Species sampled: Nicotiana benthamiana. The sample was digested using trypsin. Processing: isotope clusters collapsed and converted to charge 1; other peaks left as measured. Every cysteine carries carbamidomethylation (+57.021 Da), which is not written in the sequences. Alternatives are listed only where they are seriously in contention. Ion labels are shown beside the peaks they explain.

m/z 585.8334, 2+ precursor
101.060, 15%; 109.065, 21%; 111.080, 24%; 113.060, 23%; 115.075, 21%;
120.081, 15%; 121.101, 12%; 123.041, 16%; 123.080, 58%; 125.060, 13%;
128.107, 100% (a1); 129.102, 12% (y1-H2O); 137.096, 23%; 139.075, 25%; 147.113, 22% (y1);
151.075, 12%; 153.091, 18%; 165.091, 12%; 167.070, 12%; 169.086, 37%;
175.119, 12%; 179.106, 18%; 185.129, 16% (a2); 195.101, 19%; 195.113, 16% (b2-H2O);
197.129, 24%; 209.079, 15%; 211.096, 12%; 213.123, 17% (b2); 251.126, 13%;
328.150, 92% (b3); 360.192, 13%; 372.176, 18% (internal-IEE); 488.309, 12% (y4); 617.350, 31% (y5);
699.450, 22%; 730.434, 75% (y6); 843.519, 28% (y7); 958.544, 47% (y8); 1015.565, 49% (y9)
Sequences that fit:
#1 (+42.01)-IGDIIEELVK (confidence 70%)
Measured neutral mass: 1169.652 Da